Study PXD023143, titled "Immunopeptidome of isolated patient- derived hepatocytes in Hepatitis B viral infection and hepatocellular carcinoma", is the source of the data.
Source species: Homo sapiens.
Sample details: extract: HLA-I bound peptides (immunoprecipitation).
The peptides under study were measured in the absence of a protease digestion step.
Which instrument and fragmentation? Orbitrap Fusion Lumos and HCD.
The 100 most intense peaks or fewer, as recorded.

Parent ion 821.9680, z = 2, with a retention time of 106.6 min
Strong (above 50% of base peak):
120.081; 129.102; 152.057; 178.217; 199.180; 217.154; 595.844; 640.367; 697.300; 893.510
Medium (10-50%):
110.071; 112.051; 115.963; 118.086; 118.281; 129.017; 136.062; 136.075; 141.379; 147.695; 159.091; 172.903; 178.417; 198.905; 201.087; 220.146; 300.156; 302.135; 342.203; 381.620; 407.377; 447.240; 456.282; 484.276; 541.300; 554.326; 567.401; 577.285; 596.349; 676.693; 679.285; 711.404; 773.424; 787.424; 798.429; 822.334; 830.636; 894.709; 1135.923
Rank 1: LLDAAGVASLLTTAEVV
Confidence: high
PTMs: none
Formula: C73H127N17O25
Calculated monoisotopic mass: 1641.9189 Da
Share of listed intensity explained: 32%
From protein: 60 kDa heat shock protein, mitochondrial (HSPD1, P10809)
Order taken from the database: L1-D3, L10-E15
Annotation: 118.086 [y1] | 199.180 [a2] | 217.154 [y2] | 300.156 [internal LDA] | 302.135 [internal TAE] | 342.203 [b3] | 456.282 [a5] | 484.276 [b5] | 541.300 [b6] | 640.367 [b7] | 711.404 [b8] | 798.429 [b9] | 893.510 [b10-18]